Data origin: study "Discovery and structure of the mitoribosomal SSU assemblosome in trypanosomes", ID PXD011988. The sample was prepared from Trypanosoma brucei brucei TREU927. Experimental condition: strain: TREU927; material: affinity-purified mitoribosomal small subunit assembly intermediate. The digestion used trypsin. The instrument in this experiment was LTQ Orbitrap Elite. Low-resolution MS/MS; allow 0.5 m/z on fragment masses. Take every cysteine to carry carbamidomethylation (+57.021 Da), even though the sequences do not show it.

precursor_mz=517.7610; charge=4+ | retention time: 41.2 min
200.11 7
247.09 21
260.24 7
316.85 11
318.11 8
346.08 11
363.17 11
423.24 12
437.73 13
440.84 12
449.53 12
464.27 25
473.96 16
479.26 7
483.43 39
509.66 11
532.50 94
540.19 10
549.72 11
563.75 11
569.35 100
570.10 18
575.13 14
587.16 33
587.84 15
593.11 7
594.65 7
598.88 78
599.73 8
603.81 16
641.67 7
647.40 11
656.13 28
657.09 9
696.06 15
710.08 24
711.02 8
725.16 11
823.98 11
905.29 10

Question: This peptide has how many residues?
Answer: Peptide length = 16 residues.

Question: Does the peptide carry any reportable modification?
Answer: Yes. The peptide carries the following: cyclisation to pyroglutamate on the N-terminus.

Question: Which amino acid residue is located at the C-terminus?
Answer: Lysine (K)

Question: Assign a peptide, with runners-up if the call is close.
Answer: (pyro)-QYAQFHHLLCHQVYLK (confident)

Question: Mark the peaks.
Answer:
a2	247.09
y2	260.24
a3	318.11
b3	346.08
y3	423.24
y10^3+	437.73
y11^3+	483.43
y12^3+	532.50
y13^3+	575.13
y9^2+	587.16
y14^3+	598.88
b14^3+	603.81
y10^2+	656.13
b11^2+	710.08
b14^2+	905.29

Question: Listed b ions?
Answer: b3, b11 and b14.

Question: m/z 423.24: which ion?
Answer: m/z 423.24 corresponds to y3, i.e. the last 3 residues (YLK), charge 1+.

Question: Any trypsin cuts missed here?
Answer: None present.

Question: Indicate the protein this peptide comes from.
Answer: Rhodanese domain-containing protein (Tb06.30P15.560, Q586G5), residues 53 to 68.